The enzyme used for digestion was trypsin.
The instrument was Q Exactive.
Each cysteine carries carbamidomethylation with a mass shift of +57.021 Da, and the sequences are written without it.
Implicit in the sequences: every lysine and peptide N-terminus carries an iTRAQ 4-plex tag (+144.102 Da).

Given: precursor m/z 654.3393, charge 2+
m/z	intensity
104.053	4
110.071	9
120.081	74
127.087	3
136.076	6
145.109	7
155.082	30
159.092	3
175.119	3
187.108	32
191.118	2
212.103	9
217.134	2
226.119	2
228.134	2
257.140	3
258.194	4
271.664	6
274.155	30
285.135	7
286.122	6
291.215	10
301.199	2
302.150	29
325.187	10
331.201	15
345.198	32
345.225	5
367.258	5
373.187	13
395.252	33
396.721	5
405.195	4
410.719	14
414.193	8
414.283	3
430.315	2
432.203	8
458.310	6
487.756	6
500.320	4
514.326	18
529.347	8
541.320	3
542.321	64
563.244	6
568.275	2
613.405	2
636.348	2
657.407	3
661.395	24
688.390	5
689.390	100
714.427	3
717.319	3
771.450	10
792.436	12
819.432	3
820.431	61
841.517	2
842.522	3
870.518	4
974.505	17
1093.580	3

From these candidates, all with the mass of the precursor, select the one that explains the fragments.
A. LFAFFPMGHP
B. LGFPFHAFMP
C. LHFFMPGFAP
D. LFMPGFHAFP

Which one? C, LHFFMPGFAP. b and y ions matched to peaks: 1 for A, 1 for B, 9 for C and 3 for D.

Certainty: confident
Assigned peaks:
y2 +AP	187.108
b1 +L	258.194
b2 +H	395.252
b3 +F	542.321
b4 +F	689.390
b5 +M	820.431
b5(2+)	410.719
b7 +PG	974.505
b7(2+)	487.756
y4-H2O	373.187
a2	367.258
a3	514.326
a4	661.395
a5	792.436
internal PG-CO	127.087
internal PG	155.082
internal HF-CO	257.140
internal HF	285.135
internal MPG	286.122
internal PGF	302.150
internal HFF	432.203
internal HFFM	563.244
immonium M	104.053
immonium H	110.071
immonium F	120.081
whole tag	145.109